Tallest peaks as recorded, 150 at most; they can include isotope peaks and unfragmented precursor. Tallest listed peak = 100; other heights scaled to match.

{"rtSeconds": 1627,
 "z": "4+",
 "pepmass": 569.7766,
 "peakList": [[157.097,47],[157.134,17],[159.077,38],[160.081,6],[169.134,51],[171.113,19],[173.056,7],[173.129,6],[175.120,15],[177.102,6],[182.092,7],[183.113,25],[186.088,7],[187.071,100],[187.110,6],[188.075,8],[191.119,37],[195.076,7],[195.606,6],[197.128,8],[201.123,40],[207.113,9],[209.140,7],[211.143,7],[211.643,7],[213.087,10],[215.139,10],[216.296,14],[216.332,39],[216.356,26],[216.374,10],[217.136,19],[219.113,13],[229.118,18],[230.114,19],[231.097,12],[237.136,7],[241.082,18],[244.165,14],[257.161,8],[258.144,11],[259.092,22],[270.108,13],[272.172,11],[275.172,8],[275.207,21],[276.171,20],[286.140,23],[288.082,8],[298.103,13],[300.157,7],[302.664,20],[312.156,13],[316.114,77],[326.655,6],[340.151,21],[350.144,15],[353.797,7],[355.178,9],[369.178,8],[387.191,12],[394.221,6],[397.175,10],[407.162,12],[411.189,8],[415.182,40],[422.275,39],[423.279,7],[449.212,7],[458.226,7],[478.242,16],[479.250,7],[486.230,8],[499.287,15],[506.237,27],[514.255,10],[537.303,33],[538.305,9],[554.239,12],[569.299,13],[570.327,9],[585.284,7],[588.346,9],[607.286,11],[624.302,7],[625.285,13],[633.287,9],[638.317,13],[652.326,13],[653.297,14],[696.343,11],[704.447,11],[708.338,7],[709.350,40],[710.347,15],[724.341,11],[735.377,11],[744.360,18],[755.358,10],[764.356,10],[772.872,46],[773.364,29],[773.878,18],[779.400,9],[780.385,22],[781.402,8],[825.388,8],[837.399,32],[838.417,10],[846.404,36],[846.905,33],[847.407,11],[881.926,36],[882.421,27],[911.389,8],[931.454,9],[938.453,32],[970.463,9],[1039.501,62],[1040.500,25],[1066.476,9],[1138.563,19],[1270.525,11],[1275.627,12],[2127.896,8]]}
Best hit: VGEEVAFGPDHVTTGAGDDFKK - near certain
Formula: C100H150N26O35
Calculated mass: 2275.0757 Da
Intensity explained: 44%
Bonds covered: 18 of 21
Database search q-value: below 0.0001
Taxon: Echinococcus multilocularis
Observed mass: 2275.077 Da
Stretches of unproven order: V1-G2, P9-D10
Identified fragments:
316.11 int(GEE)
1039.50 y10
157.10 b2
772.87 y15 2+
415.18 b4
709.35 y6
422.28 y3
881.93 y17 2+
846.40 y16 2+
846.91 y16 2+ isotope
537.30 y4
837.40 y8
938.45 y9
882.42 y17 2+ isotope
1040.50 y10 isotope
286.14 b3
780.39 y7
275.21 y2
230.11 int(TGA)
1138.56 y11
744.36 y14 2+
350.14 int(PDH)
298.10 int(GEE-H2O)
270.11 int(GPD)
638.32 y12 2+
652.33 y5
1275.63 y12
258.14 a3
847.41 y16 2+ 2nd isotope
764.36 y15-NH3 2+
514.26 b5
397.18 b4-H2O
931.45 y18 2+
538.31 y4 isotope
355.18 y6 2+
288.08 int(GDD)
300.16 int(EVA)
423.28 y3 isotope
211.64 y3 2+
449.21 int(PDHV)
186.09 int(GAG)
585.28 b6

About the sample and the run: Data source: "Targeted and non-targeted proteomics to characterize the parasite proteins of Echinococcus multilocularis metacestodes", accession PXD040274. Species: Echinococcus multilocularis. The digest was prepared with trypsin. Fragmentation type: HCD.